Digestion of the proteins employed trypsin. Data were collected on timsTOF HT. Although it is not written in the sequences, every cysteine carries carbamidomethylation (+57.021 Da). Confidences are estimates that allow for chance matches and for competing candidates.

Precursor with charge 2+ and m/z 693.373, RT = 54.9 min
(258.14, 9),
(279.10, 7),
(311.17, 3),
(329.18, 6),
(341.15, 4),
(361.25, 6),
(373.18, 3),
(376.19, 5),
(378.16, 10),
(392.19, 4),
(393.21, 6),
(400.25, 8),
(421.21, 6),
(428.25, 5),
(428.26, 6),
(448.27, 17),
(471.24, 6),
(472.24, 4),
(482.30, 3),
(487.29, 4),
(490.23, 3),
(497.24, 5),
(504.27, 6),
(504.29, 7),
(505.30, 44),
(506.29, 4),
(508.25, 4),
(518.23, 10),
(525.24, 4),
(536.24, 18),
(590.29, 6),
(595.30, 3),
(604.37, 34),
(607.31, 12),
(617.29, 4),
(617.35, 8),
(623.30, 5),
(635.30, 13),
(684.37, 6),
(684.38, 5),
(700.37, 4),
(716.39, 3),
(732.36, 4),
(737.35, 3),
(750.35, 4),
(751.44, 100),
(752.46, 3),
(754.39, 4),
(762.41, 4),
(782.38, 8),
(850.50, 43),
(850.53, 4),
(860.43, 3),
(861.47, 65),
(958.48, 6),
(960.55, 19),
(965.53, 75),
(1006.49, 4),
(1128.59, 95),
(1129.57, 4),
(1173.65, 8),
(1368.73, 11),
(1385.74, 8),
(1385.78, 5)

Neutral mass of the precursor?
Neutral mass: 1384.731 Da; formula: (m/z − 1.00728) × 2.

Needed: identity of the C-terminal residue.
K = lysine.

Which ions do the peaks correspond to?
361.25 y3 +LTK | 448.27 y4 +S | 505.30 y5 +G | 604.37 y6 +V | 751.44 y7 +F | 850.50 y8 +V | 965.53 y9 +D | 1128.59 y10 +Y | 258.14 b3 +SGI | 421.21 b4 +Y | 536.24 b5 +D | 635.30 b6 +V | 782.38 b7 +F | 487.29 y5-H2O | 518.23 b5-H2O | 617.29 b6-H2O | 393.21 a4 | 607.31 a6 | 684.37 precursor-H2O^2 | 1385.74 precursor | 279.10 internal-YD | 378.16 internal-YDV | 525.24 internal-YDVF

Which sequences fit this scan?
SGIYDVFVGSLTK (high)

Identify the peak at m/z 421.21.
The peak at m/z 421.21 is the ion b4, which here means the first 4 residues (SGIY), charge 1+.

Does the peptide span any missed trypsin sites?
Count: 0.

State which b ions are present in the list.
b3, b4, b5, b6 and b7.